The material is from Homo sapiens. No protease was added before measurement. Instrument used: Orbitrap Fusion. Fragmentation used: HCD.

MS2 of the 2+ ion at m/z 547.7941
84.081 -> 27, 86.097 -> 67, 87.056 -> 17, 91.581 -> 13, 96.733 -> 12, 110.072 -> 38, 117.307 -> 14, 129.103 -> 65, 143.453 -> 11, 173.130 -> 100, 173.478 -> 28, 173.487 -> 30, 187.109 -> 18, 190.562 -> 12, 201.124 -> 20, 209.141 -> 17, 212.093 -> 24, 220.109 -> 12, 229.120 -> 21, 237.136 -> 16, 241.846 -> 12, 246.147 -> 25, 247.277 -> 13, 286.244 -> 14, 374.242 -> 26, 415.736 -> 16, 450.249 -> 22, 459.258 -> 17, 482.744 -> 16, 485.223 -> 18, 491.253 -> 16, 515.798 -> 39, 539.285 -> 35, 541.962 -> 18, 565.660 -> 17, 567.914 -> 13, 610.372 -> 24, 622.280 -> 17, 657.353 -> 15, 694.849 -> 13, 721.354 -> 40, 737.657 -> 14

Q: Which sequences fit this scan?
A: {"SLM[+15.9949]HHVKNI": "almost certain"}

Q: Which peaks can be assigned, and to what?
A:
| m/z | ion |
|---|---|
| 246.147 | y2 |
| 374.242 | y3 |
| 610.372 | y5 |
| 201.124 | b2 |
| 485.223 | b4 |
| 622.280 | b5 |
| 721.354 | b6 |
| 229.120 | y2-NH3 |
| 657.353 | b6-CH4SO |
| 173.130 | a2 |
| 515.798 | precursor-CH4SO^2 |
| 539.285 | precursor-NH3^2 |
| 209.141 | int. HV-CO |
| 237.136 | int. HV |
| 84.081 | imm. K-NH3 |
| 86.097 | imm. L/I |
| 87.056 | imm. N |
| 110.072 | imm. H |

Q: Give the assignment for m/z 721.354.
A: Identity of m/z 721.354: b6 - the first 6 residues (SLMHHV), charge 1+.